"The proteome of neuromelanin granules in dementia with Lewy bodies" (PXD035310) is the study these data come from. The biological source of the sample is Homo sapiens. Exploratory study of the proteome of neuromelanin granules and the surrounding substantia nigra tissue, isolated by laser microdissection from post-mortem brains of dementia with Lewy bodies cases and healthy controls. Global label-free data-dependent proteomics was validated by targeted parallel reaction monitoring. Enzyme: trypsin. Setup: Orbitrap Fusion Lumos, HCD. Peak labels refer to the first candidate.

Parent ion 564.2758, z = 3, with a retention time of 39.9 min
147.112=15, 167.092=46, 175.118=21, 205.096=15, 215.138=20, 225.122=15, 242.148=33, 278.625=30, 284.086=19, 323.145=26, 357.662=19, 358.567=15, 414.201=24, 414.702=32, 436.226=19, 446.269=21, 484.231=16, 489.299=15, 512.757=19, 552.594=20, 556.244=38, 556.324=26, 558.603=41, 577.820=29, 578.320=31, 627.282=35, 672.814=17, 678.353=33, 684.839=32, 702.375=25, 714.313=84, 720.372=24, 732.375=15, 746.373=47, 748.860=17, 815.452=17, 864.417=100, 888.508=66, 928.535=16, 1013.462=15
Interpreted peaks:
175.118: y1 +R
556.244: y4 +HED
278.625: y4++
627.282: y5 +A
714.313: y6 +S
357.662: y6++
414.201: y7++ +I
1013.462: y9 +AD
684.839: y12++ +LLE
748.860: y13++ +Q
323.145: b2 +H[Carbamidomethyl]Q
436.226: b3 +L
678.353: b5 +LE
864.417: b7 +AD
167.092: a1
558.603: p-NH3+++
242.148: int QL
Proposed sequence: H[Carbamidomethyl]QLLEADISAHEDR
Confidence: 0.45
Other candidates: [Carbamidomethyl]-HQLLEADISAHEDR [0.40]
Source protein: Spectrin alpha chain, non-erythrocytic 1 (SPTAN1, Q13813) | Residues: 1700-1713 | Species: Homo sapiens